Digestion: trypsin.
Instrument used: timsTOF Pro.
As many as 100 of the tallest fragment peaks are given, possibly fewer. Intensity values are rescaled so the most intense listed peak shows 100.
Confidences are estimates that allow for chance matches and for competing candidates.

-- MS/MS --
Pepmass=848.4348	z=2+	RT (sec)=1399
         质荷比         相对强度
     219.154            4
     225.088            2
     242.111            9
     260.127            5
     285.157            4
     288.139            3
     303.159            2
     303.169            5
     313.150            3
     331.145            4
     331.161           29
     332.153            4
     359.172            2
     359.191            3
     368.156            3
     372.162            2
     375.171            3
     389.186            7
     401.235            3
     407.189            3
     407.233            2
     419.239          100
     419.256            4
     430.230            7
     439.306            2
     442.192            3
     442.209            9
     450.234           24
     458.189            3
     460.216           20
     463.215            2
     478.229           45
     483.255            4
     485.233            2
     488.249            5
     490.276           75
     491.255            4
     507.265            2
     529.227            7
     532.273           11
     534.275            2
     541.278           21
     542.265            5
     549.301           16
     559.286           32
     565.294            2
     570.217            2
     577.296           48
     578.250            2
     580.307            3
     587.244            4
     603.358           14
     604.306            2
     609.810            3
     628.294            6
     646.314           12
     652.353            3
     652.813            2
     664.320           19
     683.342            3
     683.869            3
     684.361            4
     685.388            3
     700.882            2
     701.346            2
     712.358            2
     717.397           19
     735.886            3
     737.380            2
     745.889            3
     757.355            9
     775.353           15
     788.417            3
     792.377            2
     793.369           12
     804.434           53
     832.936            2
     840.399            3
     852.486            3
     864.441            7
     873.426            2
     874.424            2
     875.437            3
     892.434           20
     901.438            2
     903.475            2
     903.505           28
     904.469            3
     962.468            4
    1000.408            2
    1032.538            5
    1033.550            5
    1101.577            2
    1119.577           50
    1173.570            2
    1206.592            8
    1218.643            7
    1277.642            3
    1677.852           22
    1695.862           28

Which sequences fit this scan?
STAAFVSEVSNLAPFR 0.99

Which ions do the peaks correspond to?
419.24: y3
490.28: y4
603.36: y5
717.40: y6
804.43: y7
903.51: y8
1032.54: y9
1119.58: y10
1218.64: y11
260.13: b3
331.16: b4
478.23: b5
577.30: b6
664.32: b7
793.37: b8
892.43: b9
1206.59: b12
1277.64: b13
1101.58: y10-H2O
745.89: y14-NH3++
242.11: b3-H2O
313.15: b4-H2O
460.22: b5-H2O
559.29: b6-H2O
646.31: b7-H2O
775.35: b8-H2O
874.42: b9-H2O
450.23: a5
549.30: a6
864.44: a9
1695.86: prec
463.22: FVSE internal
1033.55: y9 isotope

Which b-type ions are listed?
b3, b4, b5, b6, b7, b8, b9, b12 and b13.

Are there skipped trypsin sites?
No, none.

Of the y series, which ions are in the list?
y3, y4, y5, y6, y7, y8, y9, y10 and y11.